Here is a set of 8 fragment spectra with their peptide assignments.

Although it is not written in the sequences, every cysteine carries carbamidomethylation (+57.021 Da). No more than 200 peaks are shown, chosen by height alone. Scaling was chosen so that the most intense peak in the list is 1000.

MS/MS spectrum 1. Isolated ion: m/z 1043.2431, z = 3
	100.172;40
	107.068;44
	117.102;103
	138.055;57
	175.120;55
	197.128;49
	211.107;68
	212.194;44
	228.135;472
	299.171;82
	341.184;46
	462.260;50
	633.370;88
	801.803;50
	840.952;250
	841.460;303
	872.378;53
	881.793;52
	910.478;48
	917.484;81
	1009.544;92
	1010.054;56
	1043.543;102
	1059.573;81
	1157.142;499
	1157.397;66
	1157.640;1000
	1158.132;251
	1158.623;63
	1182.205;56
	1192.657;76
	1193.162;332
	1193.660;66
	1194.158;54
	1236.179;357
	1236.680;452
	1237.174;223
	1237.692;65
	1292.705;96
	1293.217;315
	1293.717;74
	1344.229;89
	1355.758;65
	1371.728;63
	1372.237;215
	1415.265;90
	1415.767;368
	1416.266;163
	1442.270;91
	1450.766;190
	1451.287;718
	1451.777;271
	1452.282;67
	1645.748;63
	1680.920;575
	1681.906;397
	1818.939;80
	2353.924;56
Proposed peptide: VQASGTLSAPVVSIHPPQLTVQPGQLAEFR (probable, 90%)
PTMs: none
Bond coverage: 11 of 29
Residues the ladder does not order: V1-Q2, G5-T6, P10-V12, S13-H15, P16-Q22, P23-F29
Assignments: y(1) (175.120) | y(8) (917.484) | y(15) (1680.920) | y(15)^2+ (840.952) | y(18)^2+ (1009.544) | y(21)^2+ (1157.142) | y(22)^2+ (1192.657) | y(23)^2+ (1236.179) | y(24)^2+ (1292.705) | y(26)^2+ (1371.728) | y(27)^2+ (1415.265) | y(28)^2+ (1450.766) | b(2) (228.135) | b(3) (299.171) | y(28)-NH3^2+ (1442.270) | b(2)-NH3 (211.107) | int PV (197.128) | int PVVSIH (633.370) | y(15)^2+ isotope (841.460) | y(18)^2+ isotope (1010.054) | y(21)^2+ isotope (1157.640) | y(21)^2+ 2nd isotope (1158.132) | y(23)^2+ isotope (1236.680) | y(23)^2+ 2nd isotope (1237.174)

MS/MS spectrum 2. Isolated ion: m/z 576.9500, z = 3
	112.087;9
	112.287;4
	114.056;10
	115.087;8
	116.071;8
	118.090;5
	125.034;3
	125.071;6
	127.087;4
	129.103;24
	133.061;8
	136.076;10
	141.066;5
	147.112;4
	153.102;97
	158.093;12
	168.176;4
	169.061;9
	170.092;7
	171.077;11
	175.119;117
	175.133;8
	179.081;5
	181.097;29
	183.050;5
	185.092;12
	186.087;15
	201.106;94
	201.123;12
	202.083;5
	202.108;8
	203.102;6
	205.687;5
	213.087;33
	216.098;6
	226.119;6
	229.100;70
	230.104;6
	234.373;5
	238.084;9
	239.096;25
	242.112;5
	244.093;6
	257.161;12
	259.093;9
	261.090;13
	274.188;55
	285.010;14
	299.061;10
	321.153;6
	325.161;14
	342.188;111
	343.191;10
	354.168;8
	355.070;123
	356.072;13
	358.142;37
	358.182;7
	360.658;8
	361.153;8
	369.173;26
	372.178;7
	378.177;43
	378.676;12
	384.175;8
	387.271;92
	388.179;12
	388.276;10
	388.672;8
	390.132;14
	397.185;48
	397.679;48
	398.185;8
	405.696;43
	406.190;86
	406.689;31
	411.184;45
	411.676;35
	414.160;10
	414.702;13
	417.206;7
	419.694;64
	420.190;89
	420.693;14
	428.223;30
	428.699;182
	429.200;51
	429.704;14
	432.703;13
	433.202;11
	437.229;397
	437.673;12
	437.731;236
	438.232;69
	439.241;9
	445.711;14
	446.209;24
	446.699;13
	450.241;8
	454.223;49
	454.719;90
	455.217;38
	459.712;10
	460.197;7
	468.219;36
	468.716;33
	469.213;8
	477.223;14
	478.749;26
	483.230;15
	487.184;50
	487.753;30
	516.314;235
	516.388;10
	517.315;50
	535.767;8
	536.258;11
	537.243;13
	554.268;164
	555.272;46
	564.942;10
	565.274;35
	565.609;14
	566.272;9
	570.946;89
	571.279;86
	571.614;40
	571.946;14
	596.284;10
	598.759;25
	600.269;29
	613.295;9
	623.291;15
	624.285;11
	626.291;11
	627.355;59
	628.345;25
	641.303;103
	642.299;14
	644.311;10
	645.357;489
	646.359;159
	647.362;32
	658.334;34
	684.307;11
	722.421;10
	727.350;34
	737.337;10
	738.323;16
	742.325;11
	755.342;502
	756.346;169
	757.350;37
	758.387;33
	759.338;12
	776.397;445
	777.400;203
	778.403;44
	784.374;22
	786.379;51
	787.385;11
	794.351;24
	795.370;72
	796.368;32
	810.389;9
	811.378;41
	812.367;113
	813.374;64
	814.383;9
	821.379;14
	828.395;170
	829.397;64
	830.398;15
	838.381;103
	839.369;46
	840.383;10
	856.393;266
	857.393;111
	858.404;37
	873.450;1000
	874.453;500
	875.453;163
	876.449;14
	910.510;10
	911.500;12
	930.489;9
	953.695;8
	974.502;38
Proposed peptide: ANRPDSNTPMEEIVR (confident, 99%)
PTMs: none
Bond coverage: 13 of 14
Residues the ladder does not order: A1-N2
Assignments: y(1) (175.119) | y(2) (274.188) | y(3) (387.271) | y(4) (516.314) | y(5) (645.357) | y(6) (776.397) | y(7) (873.450) | y(7)^2+ (437.229) | y(8) (974.502) | y(8)^2+ (487.753) | b(2) (186.087) | b(3) (342.188) | b(4) (439.241) | b(5) (554.268) | b(6) (641.303) | b(6)^2+ (321.153) | b(7) (755.342) | b(7)^2+ (378.177) | b(8) (856.393) | b(8)^2+ (428.699) | b(9)^2+ (477.223) | y(2)-NH3 (257.161) | y(6)-H2O (758.387) | y(7)-H2O^2+ (428.223) | y(8)-H2O^2+ (478.749) | y(9)-H2O^2+ (535.767) | b(2)-NH3 (169.061) | b(3)-NH3 (325.161) | b(5)-H2O (536.258) | b(5)-NH3 (537.243) | b(6)-H2O (623.291) | b(7)-H2O (737.337) | b(7)-NH3 (738.323) | b(7)-H2O^2+ (369.173) | b(8)-H2O (838.381) | b(8)-NH3 (839.369) | b(8)-H2O^2+ (419.694) | b(8)-NH3^2+ (420.190) | b(9)-H2O^2+ (468.219) | b(11)-NH3^2+ (598.759) | a(2) (158.093) | a(7) (727.350) | a(8) (828.395) | p-H2O^3+ (570.946) | int PD-CO (185.092) | int PM-CO (201.106) | int SN (202.083) | int PD (213.087) | int NT (216.098) | int PM (229.100) | int EE (259.093) | int ME (261.090) | int EEI-H2O (354.168) | int PME (358.142) | int EEI (372.178) | int MEE (390.132) | int PDSN (414.160) | int NRPD (483.230) | int PMEE (487.184) | int PMEEI (600.269) | R-NH3 immonium (112.087) | int PM-CO isotope (202.108) | int PM isotope (230.104) | b(3) isotope (343.191) | b(7)^2+ isotope (378.676) | y(3) isotope (388.276) | b(8)-NH3^2+ isotope (420.693) | b(8)^2+ isotope (429.200) | b(8)^2+ 2nd isotope (429.704) | y(7)^2+ isotope (437.731) | y(7)^2+ 2nd isotope (438.232) | y(4) isotope (517.315) | b(5) isotope (555.272) | p-H2O^3+ isotope (571.279) | p-H2O^3+ 2nd isotope (571.614) | p-H2O^3+ 3rd isotope (571.946) | y(5) isotope (646.359) | y(5) 2nd isotope (647.362) | b(7) isotope (756.346) | b(7) 2nd isotope (757.350) | y(6) isotope (777.400) | y(6) 2nd isotope (778.403) | a(8) isotope (829.397) | a(8) 2nd isotope (830.398) | b(8) isotope (857.393) | y(7) isotope (874.453) | y(7) 2nd isotope (875.453) | y(7) 3rd isotope (876.449)

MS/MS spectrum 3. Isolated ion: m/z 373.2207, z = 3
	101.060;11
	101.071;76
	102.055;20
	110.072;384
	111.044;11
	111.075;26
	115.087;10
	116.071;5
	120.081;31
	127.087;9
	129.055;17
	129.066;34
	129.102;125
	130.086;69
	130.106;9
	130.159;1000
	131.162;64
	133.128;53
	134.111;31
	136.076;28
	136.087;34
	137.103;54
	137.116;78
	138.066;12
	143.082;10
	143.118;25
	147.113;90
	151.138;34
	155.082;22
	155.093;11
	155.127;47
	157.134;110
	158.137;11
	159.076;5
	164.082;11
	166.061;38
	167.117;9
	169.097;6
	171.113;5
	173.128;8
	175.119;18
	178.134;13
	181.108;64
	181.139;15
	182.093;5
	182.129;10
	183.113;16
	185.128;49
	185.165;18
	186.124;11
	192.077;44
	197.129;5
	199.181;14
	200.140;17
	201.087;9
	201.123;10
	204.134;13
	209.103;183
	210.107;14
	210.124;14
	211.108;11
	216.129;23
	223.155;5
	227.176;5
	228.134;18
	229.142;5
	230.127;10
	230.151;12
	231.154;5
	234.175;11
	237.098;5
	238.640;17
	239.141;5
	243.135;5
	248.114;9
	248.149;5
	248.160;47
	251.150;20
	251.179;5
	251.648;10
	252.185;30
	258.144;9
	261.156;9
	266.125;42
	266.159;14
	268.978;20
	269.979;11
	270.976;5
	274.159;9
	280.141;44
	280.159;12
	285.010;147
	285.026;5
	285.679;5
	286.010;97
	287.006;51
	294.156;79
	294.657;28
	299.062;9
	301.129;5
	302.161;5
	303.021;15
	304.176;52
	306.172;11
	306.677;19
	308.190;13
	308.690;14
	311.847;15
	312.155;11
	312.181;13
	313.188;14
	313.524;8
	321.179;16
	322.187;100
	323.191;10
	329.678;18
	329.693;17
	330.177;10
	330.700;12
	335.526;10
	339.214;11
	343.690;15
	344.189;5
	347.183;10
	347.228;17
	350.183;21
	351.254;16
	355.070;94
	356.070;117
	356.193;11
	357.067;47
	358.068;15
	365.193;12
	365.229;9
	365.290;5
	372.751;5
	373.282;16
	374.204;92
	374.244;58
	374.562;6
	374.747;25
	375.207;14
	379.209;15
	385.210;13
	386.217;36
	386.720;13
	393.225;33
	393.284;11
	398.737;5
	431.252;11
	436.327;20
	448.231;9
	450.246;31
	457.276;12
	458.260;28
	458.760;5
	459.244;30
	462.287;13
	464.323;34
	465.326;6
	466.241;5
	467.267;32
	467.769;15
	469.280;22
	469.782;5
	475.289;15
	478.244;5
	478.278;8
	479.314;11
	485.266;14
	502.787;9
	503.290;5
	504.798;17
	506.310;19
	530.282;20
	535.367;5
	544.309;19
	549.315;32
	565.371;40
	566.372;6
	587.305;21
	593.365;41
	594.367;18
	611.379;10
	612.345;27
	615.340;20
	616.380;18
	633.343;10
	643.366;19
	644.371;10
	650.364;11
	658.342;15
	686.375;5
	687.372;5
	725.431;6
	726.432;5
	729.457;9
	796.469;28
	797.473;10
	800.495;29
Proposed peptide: LAHAIHQVTK (confident, 99%)
PTMs: none
Bond coverage: 9 of 9
Residues the ladder does not order: none
Assignments: y(1) (147.113) | y(2) (248.160) | y(3) (347.228) | y(4) (475.289) | y(5) (612.345) | y(5)^2+ (306.677) | y(6) (725.431) | y(7) (796.469) | y(7)^2+ (398.737) | y(7)^3+ (266.159) | y(8)^2+ (467.267) | y(8)^3+ (311.847) | y(9)^2+ (502.787) | y(9)^3+ (335.526) | b(2) (185.128) | b(3) (322.187) | b(4) (393.225) | b(5) (506.310) | b(6) (643.366) | b(7)^2+ (386.217) | y(1)-H2O (129.102) | y(1)-NH3 (130.086) | y(2)-H2O (230.151) | y(2)-NH3^2+ (116.071) | y(4)-H2O (457.276) | y(4)-NH3 (458.260) | y(4)-H2O^2+ (229.142) | b(2)-H2O (167.117) | b(3)-H2O (304.176) | a(2) (157.134) | a(4) (365.229) | int AHA (280.141) | int HQV (365.193) | int IHQ (379.209) | int AIHQ (450.246) | int HAIH (459.244) | int HQVT (466.241) | int IHQV (478.278) | Q immonium (101.071) | H immonium (110.072) | H immonium isotope (111.075) | y(1)-H2O isotope (130.106) | a(2) isotope (158.137) | y(2)-H2O isotope (231.154) | y(8)^3+ isotope (312.181) | b(3) isotope (323.191) | b(7)^2+ isotope (386.720) | y(8)^2+ isotope (467.769) | y(9)^2+ isotope (503.290) | b(6) isotope (644.371) | y(6) isotope (726.432) | y(7) isotope (797.473)

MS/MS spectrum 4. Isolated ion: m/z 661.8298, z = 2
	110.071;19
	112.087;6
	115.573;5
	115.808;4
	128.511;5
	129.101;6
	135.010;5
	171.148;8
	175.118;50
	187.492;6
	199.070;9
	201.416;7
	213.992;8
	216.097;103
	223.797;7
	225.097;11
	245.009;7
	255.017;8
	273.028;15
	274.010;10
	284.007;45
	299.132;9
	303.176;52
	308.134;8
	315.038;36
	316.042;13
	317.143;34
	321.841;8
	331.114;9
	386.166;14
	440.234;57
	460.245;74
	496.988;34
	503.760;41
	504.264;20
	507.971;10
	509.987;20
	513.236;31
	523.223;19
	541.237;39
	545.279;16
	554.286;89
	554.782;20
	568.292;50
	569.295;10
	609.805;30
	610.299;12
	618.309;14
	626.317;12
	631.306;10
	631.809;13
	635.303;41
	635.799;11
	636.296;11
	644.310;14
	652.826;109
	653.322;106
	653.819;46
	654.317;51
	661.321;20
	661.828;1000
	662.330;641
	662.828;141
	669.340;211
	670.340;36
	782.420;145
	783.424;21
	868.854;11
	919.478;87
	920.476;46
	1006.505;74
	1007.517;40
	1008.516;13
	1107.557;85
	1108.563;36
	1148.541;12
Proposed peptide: SQTSHLTQHQR (confident, 99%)
PTMs: none
Bond coverage: 10 of 10
Residues the ladder does not order: none
Assignments: y(1) (175.118) | y(2) (303.176) | y(3) (440.234) | y(4) (568.292) | y(5) (669.340) | y(6) (782.420) | y(7) (919.478) | y(7)^2+ (460.245) | y(8) (1006.505) | y(8)^2+ (503.760) | y(9) (1107.557) | y(9)^2+ (554.286) | y(10)^2+ (618.309) | b(2) (216.097) | b(3) (317.143) | b(5) (541.237) | b(10) (1148.541) | y(9)-H2O^2+ (545.279) | y(10)-NH3^2+ (609.805) | b(2)-NH3 (199.070) | b(3)-H2O (299.132) | b(4)-H2O (386.166) | b(5)-H2O (523.223) | a(5) (513.236) | p-H2O^2+ (652.826) | p^2+ (661.828) | int SH (225.097) | H immonium (110.071) | R-NH3 immonium (112.087) | y(8)^2+ isotope (504.264) | y(9)^2+ isotope (554.782) | y(4) isotope (569.295) | p-H2O^2+ isotope (653.322) | p-H2O^2+ 2nd isotope (653.819) | p-H2O^2+ 3rd isotope (654.317) | p^2+ isotope (662.330) | p^2+ 2nd isotope (662.828) | y(5) isotope (670.340) | y(6) isotope (783.424) | y(7) isotope (920.476) | y(9) isotope (1108.563)

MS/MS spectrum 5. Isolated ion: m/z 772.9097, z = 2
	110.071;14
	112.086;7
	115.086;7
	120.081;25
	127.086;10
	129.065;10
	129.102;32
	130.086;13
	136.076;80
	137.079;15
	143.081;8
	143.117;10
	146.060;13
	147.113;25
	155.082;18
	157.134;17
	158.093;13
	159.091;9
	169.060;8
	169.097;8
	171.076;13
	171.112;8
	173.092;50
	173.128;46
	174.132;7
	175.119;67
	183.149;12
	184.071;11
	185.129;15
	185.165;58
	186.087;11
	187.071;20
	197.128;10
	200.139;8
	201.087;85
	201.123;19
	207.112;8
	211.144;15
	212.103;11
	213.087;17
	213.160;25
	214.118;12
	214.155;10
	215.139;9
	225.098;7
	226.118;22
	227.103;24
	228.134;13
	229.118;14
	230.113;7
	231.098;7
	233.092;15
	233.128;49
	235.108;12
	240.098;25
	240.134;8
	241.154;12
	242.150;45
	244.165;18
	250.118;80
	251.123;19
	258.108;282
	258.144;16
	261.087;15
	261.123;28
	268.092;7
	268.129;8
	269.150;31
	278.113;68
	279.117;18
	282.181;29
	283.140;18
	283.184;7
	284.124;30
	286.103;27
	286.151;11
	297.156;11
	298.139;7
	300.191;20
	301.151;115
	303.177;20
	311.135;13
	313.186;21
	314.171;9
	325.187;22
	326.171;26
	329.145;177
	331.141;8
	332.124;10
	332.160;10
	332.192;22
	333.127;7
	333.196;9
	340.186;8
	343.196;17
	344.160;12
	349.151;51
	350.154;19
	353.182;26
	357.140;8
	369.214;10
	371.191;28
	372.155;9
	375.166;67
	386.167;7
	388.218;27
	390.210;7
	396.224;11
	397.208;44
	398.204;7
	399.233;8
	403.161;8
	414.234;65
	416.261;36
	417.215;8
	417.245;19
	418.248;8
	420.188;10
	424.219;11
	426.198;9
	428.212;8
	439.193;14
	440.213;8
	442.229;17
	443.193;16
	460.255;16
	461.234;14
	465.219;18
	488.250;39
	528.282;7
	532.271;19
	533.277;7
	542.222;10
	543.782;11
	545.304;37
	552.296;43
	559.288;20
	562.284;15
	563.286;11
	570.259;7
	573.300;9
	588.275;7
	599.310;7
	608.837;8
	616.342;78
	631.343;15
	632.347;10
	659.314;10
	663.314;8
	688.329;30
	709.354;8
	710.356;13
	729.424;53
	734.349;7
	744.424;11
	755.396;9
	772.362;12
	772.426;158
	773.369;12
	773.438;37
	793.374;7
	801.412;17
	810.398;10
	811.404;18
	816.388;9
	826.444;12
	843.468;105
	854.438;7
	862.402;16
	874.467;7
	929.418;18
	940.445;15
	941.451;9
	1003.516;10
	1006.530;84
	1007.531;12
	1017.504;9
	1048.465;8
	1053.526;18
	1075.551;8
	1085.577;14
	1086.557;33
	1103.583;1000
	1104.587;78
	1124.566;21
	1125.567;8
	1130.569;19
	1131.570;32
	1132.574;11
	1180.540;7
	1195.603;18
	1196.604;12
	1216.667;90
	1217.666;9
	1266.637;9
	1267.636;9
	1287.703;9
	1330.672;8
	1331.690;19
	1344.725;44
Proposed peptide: AEGALPYNLAELQR (confident, 99%)
PTMs: none
Bond coverage: 12 of 13
Residues the ladder does not order: A1-E2
Assignments: y(1) (175.119) | y(2) (303.177) | y(3) (416.261) | y(4) (545.304) | y(5) (616.342) | y(6) (729.424) | y(7) (843.468) | y(8) (1006.530) | y(9) (1103.583) | y(9)^2+ (552.296) | y(10) (1216.667) | y(10)^2+ (608.837) | y(11) (1287.703) | y(12) (1344.725) | b(2) (201.087) | b(3) (258.108) | b(4) (329.145) | b(5) (442.229) | b(8) (816.388) | y(1)-NH3 (158.093) | y(2)-NH3 (286.151) | y(3)-NH3 (399.233) | y(4)-NH3 (528.282) | y(5)-NH3 (599.310) | y(7)-NH3 (826.444) | y(9)-H2O (1085.577) | y(9)-NH3 (1086.557) | y(9)-NH3^2+ (543.782) | b(3)-H2O (240.098) | b(4)-H2O (311.135) | b(5)-H2O (424.219) | a(2) (173.092) | a(3) (230.113) | a(4) (301.151) | a(5) (414.234) | int GA (129.065) | int AL-CO (157.134) | int EG-H2O (169.060) | int LP-CO (183.149) | int AL (185.129) | int EG (187.071) | int NL-CO (200.139) | int LP (211.144) | int LQ-CO (214.155) | int NL (228.134) | int PY-CO (233.128) | int LQ (242.150) | int YN-CO (250.118) | int PY (261.123) | int YN (278.113) | int ALP (282.181) | int LAE (314.171) | int ELQ-H2O (353.182) | int ELQ (371.191) | int PYN (375.166) | int NLAE (428.212) | int LPYN (488.250) | int PYNLA (559.288) | int PYNLAE (688.329) | R-NH3 immonium (112.086) | Y immonium (136.076) | Y immonium isotope (137.079) | int YN-CO isotope (251.123) | int YN isotope (279.117) | int ALP isotope (283.184) | y(8) isotope (1007.531) | y(9) isotope (1104.587) | y(10) isotope (1217.666)

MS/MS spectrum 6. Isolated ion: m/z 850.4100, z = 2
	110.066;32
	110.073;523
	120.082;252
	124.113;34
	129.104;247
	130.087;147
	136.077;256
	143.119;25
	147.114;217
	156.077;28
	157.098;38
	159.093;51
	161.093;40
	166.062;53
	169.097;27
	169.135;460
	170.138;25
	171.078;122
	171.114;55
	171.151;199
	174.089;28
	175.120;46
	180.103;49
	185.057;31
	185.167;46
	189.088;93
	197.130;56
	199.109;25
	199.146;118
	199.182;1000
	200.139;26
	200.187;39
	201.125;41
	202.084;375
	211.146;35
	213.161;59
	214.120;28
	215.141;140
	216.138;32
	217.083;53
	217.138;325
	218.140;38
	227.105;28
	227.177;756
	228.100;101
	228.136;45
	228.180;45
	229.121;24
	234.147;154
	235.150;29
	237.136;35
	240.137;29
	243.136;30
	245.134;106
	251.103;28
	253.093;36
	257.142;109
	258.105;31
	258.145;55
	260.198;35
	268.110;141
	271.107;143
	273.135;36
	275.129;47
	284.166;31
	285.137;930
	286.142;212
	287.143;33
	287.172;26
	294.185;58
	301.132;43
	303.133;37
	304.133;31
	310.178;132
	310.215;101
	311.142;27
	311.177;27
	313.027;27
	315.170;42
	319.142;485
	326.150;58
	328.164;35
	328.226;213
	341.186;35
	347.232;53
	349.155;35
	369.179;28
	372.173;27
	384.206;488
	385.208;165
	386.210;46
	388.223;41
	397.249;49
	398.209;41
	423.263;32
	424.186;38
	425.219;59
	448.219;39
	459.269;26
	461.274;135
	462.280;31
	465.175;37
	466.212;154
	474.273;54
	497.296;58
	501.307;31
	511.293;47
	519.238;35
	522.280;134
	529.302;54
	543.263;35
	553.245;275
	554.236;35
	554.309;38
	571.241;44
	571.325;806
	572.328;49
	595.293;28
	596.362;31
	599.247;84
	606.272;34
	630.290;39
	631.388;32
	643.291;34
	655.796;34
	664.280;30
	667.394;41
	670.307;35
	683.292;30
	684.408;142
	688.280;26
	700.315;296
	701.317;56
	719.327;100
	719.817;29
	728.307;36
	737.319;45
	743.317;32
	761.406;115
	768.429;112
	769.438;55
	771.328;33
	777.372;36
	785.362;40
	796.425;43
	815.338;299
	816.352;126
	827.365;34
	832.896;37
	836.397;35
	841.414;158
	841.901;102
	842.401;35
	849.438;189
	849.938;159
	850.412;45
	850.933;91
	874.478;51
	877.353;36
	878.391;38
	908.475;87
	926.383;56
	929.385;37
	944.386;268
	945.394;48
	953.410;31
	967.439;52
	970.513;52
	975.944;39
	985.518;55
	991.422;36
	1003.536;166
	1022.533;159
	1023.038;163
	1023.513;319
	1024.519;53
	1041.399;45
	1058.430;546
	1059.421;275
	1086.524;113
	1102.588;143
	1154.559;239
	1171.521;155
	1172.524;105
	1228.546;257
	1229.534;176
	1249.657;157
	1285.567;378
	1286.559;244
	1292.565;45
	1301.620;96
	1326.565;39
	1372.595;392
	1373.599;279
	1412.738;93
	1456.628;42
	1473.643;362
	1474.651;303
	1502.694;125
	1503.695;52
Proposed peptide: LLTSGGLNEDFSFHY (confident, 99%)
PTMs: none
Bond coverage: 12 of 14
Residues the ladder does not order: H14-Y15
Assignments: y(2) (319.142) | y(3) (466.212) | y(4) (553.245) | y(5) (700.315) | y(6) (815.338) | y(7) (944.386) | y(8) (1058.430) | y(9) (1171.521) | y(10) (1228.546) | y(11) (1285.567) | y(12) (1372.595) | y(13) (1473.643) | y(13)^2+ (737.319) | b(2) (227.177) | b(3) (328.226) | b(6) (529.302) | y(2)-H2O (301.132) | y(7)-H2O (926.383) | y(8)-NH3 (1041.399) | b(3)-H2O (310.215) | b(4)-H2O (397.249) | b(6)-H2O (511.293) | a(2) (199.182) | a(6) (501.307) | p-NH3^2+ (841.901) | p^2+ (850.412) | int GL-CO (143.119) | int TS-CO (161.093) | int TS-H2O (171.078) | int GL (171.114) | int TS (189.088) | int LT-H2O (197.130) | int SGG (202.084) | int LT (215.141) | int LN (228.136) | int FH-CO (257.142) | int FH (285.137) | int TSGG (303.133) | int SGGL (315.170) | int SFH (372.173) | int FSFH (519.238) | H immonium (110.073) | F immonium (120.082) | Y immonium (136.077) | a(2) isotope (200.187) | b(2) isotope (228.180) | int FH isotope (286.142) | int FH 2nd isotope (287.143) | y(5) isotope (701.317) | p-NH3^2+ isotope (842.401) | y(7) isotope (945.394) | y(9) isotope (1172.524) | y(11) isotope (1286.559) | y(12) isotope (1373.599) | y(13) isotope (1474.651)

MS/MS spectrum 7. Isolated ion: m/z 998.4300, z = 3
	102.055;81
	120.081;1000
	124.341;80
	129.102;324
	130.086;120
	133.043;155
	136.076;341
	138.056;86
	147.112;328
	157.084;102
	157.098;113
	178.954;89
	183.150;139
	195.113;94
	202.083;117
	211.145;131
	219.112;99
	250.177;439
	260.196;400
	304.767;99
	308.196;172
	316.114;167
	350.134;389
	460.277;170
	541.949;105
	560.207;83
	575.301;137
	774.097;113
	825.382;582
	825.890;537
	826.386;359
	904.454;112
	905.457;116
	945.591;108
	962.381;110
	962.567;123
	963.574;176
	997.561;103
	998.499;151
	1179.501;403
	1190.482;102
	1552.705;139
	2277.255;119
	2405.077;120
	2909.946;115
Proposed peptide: SDFASNCCSINSPPLYCDSEIDAELK as its M+1 isotope (probable, 90%)
PTMs: only the fixed ones
Bond coverage: 9 of 25
Residues the ladder does not order: S1-F3, A4-S12, P14-Y16, C17-D18, S19-I21, A23-E24
Assignments: y(1) (147.112) | y(2) (260.196) | y(4) (460.277) | y(5) (575.301) | y(8) (904.454) | y(10) (1179.501) | y(13) (1552.705) | y(14)^2+ (825.382) | b(3) (350.134) | y(1)-H2O (129.102) | y(1)-NH3 (130.086) | int PL-CO (183.150) | int PP (195.113) | int SN (202.083) | int PL (211.145) | int FA (219.112) | int PPL (308.196) | int DAE (316.114) | E immonium (102.055) | F immonium (120.081) | C(cam) immonium (133.043) | Y immonium (136.076) | y(14)^2+ isotope (825.890) | y(14)^2+ 2nd isotope (826.386) | y(8) isotope (905.457)

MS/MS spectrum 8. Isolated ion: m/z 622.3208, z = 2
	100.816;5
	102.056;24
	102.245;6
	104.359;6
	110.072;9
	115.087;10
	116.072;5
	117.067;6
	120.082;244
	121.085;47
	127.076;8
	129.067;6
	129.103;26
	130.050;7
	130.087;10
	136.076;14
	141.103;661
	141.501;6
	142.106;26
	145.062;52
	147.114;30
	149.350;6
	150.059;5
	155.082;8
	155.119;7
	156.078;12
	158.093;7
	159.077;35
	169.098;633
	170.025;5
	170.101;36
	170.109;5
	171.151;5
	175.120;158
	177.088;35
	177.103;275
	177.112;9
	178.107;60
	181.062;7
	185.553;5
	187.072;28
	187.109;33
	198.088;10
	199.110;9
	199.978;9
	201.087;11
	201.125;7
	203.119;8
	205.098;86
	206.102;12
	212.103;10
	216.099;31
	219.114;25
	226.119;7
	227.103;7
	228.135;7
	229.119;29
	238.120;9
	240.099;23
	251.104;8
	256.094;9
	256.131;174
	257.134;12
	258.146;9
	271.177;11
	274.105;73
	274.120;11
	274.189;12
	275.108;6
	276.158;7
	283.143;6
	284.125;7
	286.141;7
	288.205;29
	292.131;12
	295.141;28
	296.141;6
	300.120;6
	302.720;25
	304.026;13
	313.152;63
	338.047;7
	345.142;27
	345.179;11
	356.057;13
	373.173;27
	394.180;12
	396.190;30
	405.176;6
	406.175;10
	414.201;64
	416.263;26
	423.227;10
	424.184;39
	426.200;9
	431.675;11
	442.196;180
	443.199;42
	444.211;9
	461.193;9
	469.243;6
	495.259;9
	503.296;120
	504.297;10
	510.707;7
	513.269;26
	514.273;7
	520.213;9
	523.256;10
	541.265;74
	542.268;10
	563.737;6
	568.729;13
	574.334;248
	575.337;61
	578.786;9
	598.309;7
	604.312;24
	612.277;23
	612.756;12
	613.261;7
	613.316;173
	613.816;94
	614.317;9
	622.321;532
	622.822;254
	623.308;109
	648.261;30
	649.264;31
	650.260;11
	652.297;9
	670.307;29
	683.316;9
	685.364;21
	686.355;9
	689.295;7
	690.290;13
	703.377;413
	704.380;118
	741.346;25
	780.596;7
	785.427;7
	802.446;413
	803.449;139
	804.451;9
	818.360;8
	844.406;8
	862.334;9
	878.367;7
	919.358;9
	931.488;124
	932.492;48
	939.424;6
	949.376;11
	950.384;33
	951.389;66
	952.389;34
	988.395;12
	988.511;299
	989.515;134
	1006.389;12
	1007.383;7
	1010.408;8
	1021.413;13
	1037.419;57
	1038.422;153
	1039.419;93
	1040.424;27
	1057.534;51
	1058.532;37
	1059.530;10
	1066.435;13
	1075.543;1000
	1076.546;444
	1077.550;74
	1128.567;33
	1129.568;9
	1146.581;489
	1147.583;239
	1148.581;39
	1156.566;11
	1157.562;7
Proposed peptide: PASGEVEASQLR (confident, 99%)
PTMs: none
Bond coverage: 11 of 11
Residues the ladder does not order: none
Assignments: y(1) (175.120) | y(2) (288.205) | y(3) (416.263) | y(4) (503.296) | y(5) (574.334) | y(6) (703.377) | y(7) (802.446) | y(8) (931.488) | y(9) (988.511) | y(10) (1075.543) | y(11) (1146.581) | b(2) (169.098) | b(3) (256.131) | b(4) (313.152) | b(5) (442.196) | b(6) (541.265) | b(7) (670.307) | b(8) (741.346) | y(1)-NH3 (158.093) | y(2)-NH3 (271.177) | y(6)-H2O (685.364) | y(6)-NH3 (686.355) | y(7)-NH3 (785.427) | y(10)-H2O (1057.534) | y(11)-H2O (1128.567) | b(3)-H2O (238.120) | b(4)-H2O (295.141) | b(5)-H2O (424.184) | b(6)-H2O (523.256) | b(7)-H2O (652.297) | a(2) (141.103) | a(3) (228.135) | a(5) (414.201) | a(6) (513.269) | p-H2O^2+ (613.316) | p^2+ (622.321) | int SG-CO (117.067) | int SG (145.062) | int AS (159.077) | int GE (187.072) | int SQ-H2O (198.088) | int EA (201.087) | int EV-CO (201.125) | int SQ (216.099) | int EV (229.119) | int SGE-H2O (256.094) | int SGE (274.105) | int GEV (286.141) | int ASGE (345.142) | int SGEV (373.173) | E immonium (102.056) | a(2) isotope (142.106) | b(2) isotope (170.101) | b(3) isotope (257.134) | int SGE isotope (275.108) | b(5) isotope (443.199) | y(4) isotope (504.297) | a(6) isotope (514.273) | b(6) isotope (542.268) | y(5) isotope (575.337) | p-H2O^2+ isotope (613.816) | p-H2O^2+ 2nd isotope (614.317) | p^2+ isotope (622.822) | y(6) isotope (704.380) | y(7) isotope (803.449) | y(7) 2nd isotope (804.451) | y(8) isotope (932.492) | y(9) isotope (989.515) | y(10)-H2O isotope (1058.532) | y(10)-H2O 2nd isotope (1059.530) | y(10) isotope (1076.546) | y(10) 2nd isotope (1077.550) | y(11)-H2O isotope (1129.568) | y(11) isotope (1147.583) | y(11) 2nd isotope (1148.581)

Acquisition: Source species: Homo sapiens. Fragmentation: HCD.